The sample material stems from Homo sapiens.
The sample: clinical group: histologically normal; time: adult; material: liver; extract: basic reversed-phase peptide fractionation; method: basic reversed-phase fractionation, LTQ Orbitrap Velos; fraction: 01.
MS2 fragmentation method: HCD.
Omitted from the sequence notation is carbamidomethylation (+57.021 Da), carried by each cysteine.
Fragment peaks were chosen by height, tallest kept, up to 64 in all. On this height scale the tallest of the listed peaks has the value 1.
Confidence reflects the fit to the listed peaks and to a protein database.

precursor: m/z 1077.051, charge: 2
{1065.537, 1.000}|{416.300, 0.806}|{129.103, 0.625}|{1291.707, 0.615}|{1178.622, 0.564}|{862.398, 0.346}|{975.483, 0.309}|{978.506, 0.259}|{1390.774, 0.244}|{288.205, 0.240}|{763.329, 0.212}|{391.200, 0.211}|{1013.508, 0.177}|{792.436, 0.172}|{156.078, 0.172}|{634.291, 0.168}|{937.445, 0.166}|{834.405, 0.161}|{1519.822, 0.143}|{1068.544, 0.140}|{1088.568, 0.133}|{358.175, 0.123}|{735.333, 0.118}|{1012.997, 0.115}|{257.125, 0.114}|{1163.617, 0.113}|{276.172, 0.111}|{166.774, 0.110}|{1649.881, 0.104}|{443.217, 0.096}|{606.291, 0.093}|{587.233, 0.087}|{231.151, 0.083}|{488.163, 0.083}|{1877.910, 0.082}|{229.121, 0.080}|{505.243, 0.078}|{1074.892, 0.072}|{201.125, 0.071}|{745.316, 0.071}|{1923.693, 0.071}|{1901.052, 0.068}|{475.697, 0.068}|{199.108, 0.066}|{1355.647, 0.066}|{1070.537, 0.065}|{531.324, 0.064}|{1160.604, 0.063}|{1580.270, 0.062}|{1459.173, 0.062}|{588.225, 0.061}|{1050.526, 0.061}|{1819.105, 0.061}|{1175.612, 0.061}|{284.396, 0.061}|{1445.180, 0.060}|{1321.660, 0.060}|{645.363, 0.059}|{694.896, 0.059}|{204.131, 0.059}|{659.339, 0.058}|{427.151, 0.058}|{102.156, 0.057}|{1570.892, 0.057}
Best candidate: KFDGGEEVLISGEFNDLRK
How sure: 99%
Molecular formula: C95H149N25O32 | Calculated mass: 2152.0800 Da | Share of listed intensity explained: 69% | Source protein: 2,4-dienoyl-CoA reductase [(3E)-enoyl-CoA-producing], mitochondrial (DECR1, Q16698) | Species: Homo sapiens | Neutral mass: 2152.087 Da | Order not fixed by the main ion series: G12-E13, F14-N15, L17-K19
Peak identities:
- 129.103: y1-H2O
- 201.125: int IS
- 229.121: int EV
- 276.172: b2
- 391.200: b3
- 416.300: y3
- 505.243: b5
- 531.324: y4
- 606.291: a6
- 634.291: b6
- 735.333: a7
- 745.316: b7-H2O
- 763.329: b7
- 792.436: y6
- 834.405: a8
- 862.398: b8
- 975.483: b9
- 978.506: y8
- 1012.997: y18²⁺
- 1065.537: y9
- 1068.544: parent-NH3²⁺
- 1088.568: b10
- 1160.604: y10-H2O
- 1178.622: y10
- 1291.707: y11
- 1390.774: y12
- 1519.822: y13